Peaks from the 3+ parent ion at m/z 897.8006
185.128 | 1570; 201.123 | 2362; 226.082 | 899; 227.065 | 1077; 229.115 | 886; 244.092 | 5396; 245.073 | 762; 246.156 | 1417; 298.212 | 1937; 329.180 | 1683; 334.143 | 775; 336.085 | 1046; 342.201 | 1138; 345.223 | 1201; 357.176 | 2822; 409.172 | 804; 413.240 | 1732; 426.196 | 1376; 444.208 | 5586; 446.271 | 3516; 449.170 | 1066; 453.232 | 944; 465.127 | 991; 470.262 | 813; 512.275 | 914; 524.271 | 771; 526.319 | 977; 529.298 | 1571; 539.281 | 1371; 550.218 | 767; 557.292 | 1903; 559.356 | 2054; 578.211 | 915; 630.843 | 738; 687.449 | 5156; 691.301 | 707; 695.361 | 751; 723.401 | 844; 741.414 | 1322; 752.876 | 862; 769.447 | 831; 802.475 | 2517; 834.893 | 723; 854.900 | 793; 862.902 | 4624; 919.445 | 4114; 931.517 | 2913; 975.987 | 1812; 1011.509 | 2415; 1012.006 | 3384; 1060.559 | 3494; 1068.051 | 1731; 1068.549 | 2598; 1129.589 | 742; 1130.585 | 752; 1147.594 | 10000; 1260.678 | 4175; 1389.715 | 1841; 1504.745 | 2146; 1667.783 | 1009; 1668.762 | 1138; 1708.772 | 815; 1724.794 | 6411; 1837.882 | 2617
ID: SLQDIIAILGM[Dioxidation]DELSEEDKLTVAR
Reliability: fairly confident, 85%
Mods: dioxidation on M11
Calculated monoisotopic mass: 2690.3684 Da
Cleavages seen: 21 of 23
Measured neutral mass: 2690.380 Da
Order not shown by the fragments: S1-L2, A23-R24
Assignments:
1147.594 → y10
1724.794 → y15
444.208 → b4
244.092 → internal-QD
687.449 → y6
862.902 → y15++
1260.678 → y11
919.445 → y16++
446.271 → y4
1060.559 → y9
1012.006 → y18++ M+1
931.517 → y8
357.176 → internal-LQD
1837.882 → y16
1068.549 → y19++ M+1
802.475 → y7
1011.509 → y18++
201.123 → b2
1504.745 → y13
559.356 → y5
298.212 → internal-IIA
557.292 → b5
1389.715 → y12
975.987 → y17++
413.240 → internal-DIIA
1068.051 → y19++
329.180 → b3
529.298 → a5
185.128 → internal-IA
246.156 → y2
426.196 → b4-H2O
539.281 → b5-H2O
741.414 → b7
345.223 → y3
342.201 → internal-DII
449.170 → internal-LGM[Dioxidation]D
336.085 → internal-GM[Dioxidation]D
1667.783 → y14
465.127 → internal-GM[Dioxidation]DE
752.876 → y13++
723.401 → b7-H2O
470.262 → internal-LQDI
334.143 → internal-LGM[Dioxidation]
1130.585 → y10-H2O M+1
695.361 → y12++
1129.589 → y10-H2O
630.843 → y11++

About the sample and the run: Material from Mytilus edulis was analysed. Digestion of the proteins employed trypsin. Instrument of acquisition: Q Exactive.